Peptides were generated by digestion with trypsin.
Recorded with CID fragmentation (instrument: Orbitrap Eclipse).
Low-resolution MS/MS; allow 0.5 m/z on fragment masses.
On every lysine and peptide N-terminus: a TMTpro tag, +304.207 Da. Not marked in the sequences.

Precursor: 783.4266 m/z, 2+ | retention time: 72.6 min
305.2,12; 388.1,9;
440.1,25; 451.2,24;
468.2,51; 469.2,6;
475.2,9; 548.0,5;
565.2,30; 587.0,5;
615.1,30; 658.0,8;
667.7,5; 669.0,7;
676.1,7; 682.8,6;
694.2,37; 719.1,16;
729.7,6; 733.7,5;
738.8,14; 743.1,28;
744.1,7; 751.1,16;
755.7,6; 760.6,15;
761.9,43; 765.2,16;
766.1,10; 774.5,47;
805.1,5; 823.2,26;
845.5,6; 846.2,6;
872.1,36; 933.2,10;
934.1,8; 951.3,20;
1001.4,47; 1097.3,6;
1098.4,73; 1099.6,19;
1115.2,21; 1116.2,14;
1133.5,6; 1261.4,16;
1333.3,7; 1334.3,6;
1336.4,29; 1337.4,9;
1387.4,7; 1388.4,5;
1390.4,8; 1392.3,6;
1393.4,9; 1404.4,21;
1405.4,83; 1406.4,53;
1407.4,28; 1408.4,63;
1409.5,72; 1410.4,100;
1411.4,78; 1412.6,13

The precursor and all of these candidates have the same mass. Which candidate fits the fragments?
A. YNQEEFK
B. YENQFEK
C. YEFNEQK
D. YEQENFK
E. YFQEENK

YFQEENK, choice E.

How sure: 99%
Ion assignments: 440.1: a1, 451.2: y1, 468.2: b1, 469.2: b1 13C, 548.0: y2-NH3, 565.2: y2, 587.0: a2, 615.1: b2, 676.1: y3-H2O, 694.2: y3, 743.1: b3, 744.1: b3 13C, 774.5: parent-H2O(2+), 805.1: y4-H2O, 823.2: y4, 872.1: b4, 951.3: y5, 1001.4: b5, 1097.3: b6-H2O, 1098.4: y6, 1115.2: b6, 1116.2: b6 13C